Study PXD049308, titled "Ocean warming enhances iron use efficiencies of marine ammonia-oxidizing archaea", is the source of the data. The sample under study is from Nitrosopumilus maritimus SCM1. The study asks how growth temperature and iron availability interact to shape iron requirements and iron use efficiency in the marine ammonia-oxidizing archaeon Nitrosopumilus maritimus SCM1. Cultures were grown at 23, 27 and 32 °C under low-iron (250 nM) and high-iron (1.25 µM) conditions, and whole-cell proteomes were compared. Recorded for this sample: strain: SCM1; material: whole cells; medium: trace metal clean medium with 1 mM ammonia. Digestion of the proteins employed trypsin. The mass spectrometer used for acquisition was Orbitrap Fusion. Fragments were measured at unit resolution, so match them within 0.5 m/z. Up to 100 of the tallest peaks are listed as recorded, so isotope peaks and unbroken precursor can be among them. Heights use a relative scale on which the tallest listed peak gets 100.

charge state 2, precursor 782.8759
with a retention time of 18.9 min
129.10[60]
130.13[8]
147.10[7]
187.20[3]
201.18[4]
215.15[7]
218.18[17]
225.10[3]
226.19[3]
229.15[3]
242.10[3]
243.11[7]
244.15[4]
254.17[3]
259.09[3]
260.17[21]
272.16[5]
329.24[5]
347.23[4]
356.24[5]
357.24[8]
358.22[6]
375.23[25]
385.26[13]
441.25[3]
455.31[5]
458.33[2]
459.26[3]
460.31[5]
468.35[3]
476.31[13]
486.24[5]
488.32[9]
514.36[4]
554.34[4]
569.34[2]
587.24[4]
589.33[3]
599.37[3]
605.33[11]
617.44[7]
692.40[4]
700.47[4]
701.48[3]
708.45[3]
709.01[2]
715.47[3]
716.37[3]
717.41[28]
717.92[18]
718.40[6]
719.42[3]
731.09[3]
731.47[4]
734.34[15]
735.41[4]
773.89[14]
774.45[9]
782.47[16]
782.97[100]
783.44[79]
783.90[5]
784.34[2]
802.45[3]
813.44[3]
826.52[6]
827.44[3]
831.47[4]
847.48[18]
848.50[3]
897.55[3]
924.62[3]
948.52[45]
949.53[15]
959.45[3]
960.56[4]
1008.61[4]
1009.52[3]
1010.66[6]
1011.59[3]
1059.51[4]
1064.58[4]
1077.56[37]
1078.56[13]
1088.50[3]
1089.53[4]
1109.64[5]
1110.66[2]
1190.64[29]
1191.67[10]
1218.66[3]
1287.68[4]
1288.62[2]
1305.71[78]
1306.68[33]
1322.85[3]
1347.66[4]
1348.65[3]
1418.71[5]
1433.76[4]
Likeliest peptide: MKDLETLEEEEAK
Chance of being right: 99%
Other candidates: none
Modified residues: none | Calculated monoisotopic mass: 1563.7338 Da | Mass error: +2.2 ppm | Share of listed intensity explained: 60% | Backbone bonds with an ion: 12 of 12 | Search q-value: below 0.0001 | Source protein: Small ribosomal subunit protein uS3 (rps3, A9A5I9) | Location: 237-249 | Protein's organism: Nitrosopumilus maritimus | Order not shown by the fragments: none
Labelled peaks: 147.10 is y(1) +K | 218.18 is y(2) +A | 476.31 is y(4) +EE | 605.33 is y(5) +E | 734.34 is y(6) +E | 847.48 is y(7) +L | 948.52 is y(8) +T | 1077.56 is y(9) +E | 1190.64 is y(10) +L | 1305.71 is y(11) +D | 1433.76 is y(12) +K | 717.41 is y(12)²⁺ | 260.17 is b(2) +MK | 375.23 is b(3) +D | 488.32 is b(4) +L | 617.44 is b(5) +E | 718.40 is b(6) +T | 831.47 is b(7) +L | 960.56 is b(8) +E | 1089.53 is b(9) +E | 1218.66 is b(10) +E | 1347.66 is b(11) +E | 1418.71 is b(12) +A | 129.10 is y(1)-H2O | 201.18 is y(2)-NH3 | 329.24 is y(3)-H2O | 458.33 is y(4)-H2O | 459.26 is y(4)-NH3 | 716.37 is y(6)-H2O | 1059.51 is y(9)-H2O | 1287.68 is y(11)-H2O | 242.10 is b(2)-H2O | 243.11 is b(2)-NH3 | 357.24 is b(3)-H2O | 599.37 is b(5)-H2O | 700.47 is b(6)-H2O | 813.44 is b(7)-H2O | 460.31 is a(4) | 589.33 is a(5) | 773.89 is precursor-H2O²⁺ | 719.42 is b(6)+i | 735.41 is y(6)+i | 848.50 is y(7)+i | 949.53 is y(8)+i | 1078.56 is y(9)+i | 1191.67 is y(10)+i | 1306.68 is y(11)+i | 1348.65 is b(11)+i